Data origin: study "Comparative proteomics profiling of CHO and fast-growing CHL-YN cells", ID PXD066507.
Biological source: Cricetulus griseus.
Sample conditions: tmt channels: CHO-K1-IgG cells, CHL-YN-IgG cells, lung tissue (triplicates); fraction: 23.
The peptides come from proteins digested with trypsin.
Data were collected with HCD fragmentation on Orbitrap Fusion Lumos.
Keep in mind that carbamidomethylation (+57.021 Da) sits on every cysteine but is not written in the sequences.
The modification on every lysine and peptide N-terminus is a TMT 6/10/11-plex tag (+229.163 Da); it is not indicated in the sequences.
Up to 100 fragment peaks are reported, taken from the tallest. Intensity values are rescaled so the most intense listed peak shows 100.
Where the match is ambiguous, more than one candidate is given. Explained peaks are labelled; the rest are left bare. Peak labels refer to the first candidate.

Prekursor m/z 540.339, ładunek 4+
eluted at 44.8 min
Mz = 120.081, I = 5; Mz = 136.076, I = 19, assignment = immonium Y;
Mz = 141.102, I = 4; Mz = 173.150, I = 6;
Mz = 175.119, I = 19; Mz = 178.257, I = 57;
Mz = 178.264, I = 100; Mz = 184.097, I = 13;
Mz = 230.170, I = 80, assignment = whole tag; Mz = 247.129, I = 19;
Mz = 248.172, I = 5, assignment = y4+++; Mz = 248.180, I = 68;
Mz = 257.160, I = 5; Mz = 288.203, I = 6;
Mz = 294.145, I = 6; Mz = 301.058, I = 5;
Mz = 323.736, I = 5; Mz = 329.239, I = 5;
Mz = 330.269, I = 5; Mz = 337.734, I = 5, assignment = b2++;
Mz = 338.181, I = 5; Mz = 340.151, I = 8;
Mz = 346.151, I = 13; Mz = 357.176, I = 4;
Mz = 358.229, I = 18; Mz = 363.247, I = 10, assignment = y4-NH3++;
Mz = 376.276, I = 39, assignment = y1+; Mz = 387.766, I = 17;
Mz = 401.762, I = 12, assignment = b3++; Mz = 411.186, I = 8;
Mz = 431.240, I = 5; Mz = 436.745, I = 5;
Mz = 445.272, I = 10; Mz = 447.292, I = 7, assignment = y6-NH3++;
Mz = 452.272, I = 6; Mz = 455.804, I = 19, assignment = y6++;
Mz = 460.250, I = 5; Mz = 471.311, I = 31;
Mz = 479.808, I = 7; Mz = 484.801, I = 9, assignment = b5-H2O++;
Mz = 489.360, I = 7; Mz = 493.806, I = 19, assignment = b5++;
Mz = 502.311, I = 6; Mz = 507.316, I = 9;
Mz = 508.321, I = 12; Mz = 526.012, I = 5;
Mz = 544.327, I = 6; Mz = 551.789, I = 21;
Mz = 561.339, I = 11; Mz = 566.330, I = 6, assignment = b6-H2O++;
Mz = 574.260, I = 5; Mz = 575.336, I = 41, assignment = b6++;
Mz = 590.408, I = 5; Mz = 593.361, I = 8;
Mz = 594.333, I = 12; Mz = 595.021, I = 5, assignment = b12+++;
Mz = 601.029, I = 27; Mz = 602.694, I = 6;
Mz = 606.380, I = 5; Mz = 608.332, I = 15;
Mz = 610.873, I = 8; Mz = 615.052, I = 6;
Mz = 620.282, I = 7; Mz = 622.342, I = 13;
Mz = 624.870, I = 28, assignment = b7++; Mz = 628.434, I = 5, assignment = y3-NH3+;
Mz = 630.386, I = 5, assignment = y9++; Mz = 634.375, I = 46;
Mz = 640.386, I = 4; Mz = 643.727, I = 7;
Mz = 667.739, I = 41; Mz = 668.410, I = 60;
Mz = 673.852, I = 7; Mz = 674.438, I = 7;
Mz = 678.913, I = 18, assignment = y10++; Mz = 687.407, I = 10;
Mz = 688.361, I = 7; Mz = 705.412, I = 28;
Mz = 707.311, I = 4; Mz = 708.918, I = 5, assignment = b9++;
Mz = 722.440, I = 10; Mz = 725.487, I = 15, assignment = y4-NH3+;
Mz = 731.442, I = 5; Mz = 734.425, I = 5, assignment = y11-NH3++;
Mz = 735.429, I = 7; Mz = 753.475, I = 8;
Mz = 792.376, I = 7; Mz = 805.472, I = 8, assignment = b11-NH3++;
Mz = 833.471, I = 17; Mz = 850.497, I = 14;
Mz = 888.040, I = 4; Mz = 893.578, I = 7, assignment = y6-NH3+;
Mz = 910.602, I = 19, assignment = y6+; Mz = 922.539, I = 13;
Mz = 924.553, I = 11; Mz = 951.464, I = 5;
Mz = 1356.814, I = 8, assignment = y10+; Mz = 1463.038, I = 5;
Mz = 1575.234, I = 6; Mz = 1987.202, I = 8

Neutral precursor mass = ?
2157.327 Da, where the mass equals 4 times (m/z − 1.00728).

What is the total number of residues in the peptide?
Its length is 13 residues.

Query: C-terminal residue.
Lysine (K).

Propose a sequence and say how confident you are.
SKQPSYVPAPLRK
ID confidence: 98%